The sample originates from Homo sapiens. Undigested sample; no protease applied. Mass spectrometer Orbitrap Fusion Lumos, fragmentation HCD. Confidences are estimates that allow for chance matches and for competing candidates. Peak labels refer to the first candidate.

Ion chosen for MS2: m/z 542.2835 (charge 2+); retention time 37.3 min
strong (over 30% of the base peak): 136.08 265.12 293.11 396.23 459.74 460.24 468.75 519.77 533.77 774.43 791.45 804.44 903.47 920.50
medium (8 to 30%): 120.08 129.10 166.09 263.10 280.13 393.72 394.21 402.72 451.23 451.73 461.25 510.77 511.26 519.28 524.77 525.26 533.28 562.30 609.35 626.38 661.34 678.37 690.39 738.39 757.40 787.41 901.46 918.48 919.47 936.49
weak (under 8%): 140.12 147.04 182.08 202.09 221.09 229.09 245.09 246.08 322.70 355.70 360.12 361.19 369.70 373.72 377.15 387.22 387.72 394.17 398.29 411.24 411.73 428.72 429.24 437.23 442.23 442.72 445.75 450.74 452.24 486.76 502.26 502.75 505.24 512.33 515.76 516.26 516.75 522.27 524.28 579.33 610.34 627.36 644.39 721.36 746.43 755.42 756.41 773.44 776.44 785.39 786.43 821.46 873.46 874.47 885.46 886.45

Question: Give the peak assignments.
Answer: immonium Y = 136.08, y6 = 791.45, prec-17^2+ = 533.77, a2 = 265.12, b2 = 293.11, y6^2+ = 396.23, y6-17 = 774.43, b7^2+ = 459.74, y7 = 920.50, b6 = 804.44, y7-17 = 903.47, immonium F = 120.08, b5 = 690.39, b7-17^2+ = 451.23, b6^2+ = 402.72, y5 = 678.37, y1 = 166.09, y2 = 280.13, b4 = 562.30, b7 = 918.48, prec-18^2+ = 533.28, y2-17 = 263.10, b6-17 = 787.41, y5-17 = 661.34, b6-17^2+ = 394.21, b7-17 = 901.46, b6-18^2+ = 393.72, y6-17^2+ = 387.72, y4 = 522.27, a6 = 776.44, y3-17 = 377.15, int NN = 229.09, y7-17^2+ = 452.24, b6-18 = 786.43, int LRKN = 512.33, int LRK = 398.29, b7-18^2+ = 450.74, y3 = 394.17, y4-17 = 505.24

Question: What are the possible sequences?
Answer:
* YELRKNNF - 99%

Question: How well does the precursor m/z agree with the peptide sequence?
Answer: Against the calculated m/z of 542.2827, the error is +1.4 ppm.

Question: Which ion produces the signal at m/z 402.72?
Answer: m/z 402.72 = b6^2+; the first 6 residues (YELRKN), charge 2+.

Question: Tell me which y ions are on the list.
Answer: y1, y2, y3, y4, y5, y6 and y7.